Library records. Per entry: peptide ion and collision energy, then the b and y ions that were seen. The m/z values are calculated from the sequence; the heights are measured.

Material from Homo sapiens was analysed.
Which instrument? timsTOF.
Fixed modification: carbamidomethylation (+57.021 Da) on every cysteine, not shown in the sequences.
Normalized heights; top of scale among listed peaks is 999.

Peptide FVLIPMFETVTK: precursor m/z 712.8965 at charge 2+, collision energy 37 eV
247.14:362 b_2
360.23:584 b_3
448.28:362 y_4
855.43:333 y_7
952.48:999 y_8
1065.56:275 y_9
1178.65:286 y_10

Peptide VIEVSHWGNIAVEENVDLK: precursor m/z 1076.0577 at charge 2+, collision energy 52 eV
342.20:488 b_3
588.34:859 y_5
665.36:953 b_6
851.44:976 b_7
908.46:709 b_8
1016.53:755 y_9
1129.61:418 y_10
1135.59:418 b_10
1300.67:662 y_12
1305.69:999 b_12
1434.74:558 b_13

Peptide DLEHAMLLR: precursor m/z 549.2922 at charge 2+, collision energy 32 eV
288.20:389 y_2
401.29:715 y_3
495.22:117 b_4
532.33:289 y_4
566.26:468 b_5
603.36:999 y_5
697.30:439 b_6
740.42:351 y_6
810.38:92 b_7
869.47:564 y_7

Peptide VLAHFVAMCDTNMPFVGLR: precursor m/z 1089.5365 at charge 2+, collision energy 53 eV
345.22:564 y_3
568.32:999 b_5
667.39:282 b_6
688.41:541 y_6
738.43:519 b_7
869.47:442 b_8
1029.50:427 b_9
1511.68:313 y_13

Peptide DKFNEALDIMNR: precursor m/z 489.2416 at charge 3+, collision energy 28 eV
420.20:418 y_3
533.29:445 y_4
648.31:999 y_5
761.40:509 y_6
818.40:545 b_7

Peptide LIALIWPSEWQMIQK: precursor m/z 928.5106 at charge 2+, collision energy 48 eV
227.18:999 b_2
298.21:408 b_3
411.30:634 b_4
519.30:547 y_4
524.38:556 b_5
647.35:191 y_5
710.46:426 b_6
1049.51:174 y_8
1146.56:521 y_9
1445.72:348 y_11

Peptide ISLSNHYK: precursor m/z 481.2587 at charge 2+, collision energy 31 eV
447.24:560 y_3
515.28:212 b_5
561.28:87 y_4
648.31:582 y_5
761.39:125 y_6
848.43:999 y_7